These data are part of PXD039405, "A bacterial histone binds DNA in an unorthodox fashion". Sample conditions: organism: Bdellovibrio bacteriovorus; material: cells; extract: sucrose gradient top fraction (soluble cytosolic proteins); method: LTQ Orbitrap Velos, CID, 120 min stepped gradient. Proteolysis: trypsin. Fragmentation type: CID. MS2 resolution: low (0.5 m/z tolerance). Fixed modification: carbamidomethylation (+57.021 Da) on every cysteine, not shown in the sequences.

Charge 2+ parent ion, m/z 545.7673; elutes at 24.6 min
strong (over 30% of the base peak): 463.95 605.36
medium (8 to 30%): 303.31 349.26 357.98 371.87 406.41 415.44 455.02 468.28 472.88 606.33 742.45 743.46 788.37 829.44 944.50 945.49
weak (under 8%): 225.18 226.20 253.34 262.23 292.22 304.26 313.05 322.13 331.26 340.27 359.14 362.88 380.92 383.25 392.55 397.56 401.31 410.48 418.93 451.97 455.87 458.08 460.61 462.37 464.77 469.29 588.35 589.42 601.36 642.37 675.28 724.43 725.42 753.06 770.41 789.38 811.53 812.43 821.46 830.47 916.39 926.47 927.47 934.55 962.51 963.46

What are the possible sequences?
RIGYDHSDK - 99%

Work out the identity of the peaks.
605.36 = b5, 463.95 = b8-H2O++, 472.88 = b8++, 606.33 = b5 isotope, 742.45 = b6, 944.50 = b8, 371.87 = b6++, 415.44 = b7++, 349.26 = y3, 303.31 = b5++, 829.44 = b7, 945.49 = b8 isotope, 743.46 = b6 isotope, 588.35 = b5-NH3, 926.47 = b8-H2O, 262.23 = y2, 462.37 = a4, 724.43 = b6-H2O, 830.47 = b7 isotope, 811.53 = b7-H2O, 331.26 = y3-H2O, 253.34 = b2-NH3, 589.42 = b5-NH3 isotope

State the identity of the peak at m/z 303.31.
It is b5++ at m/z 303.31: the first 5 residues (RIGYD), charge 2+.

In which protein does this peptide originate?
S-adenosylmethionine synthase (metK, Q6MPK2, Bdellovibrio bacteriovorus), residues 75 to 83.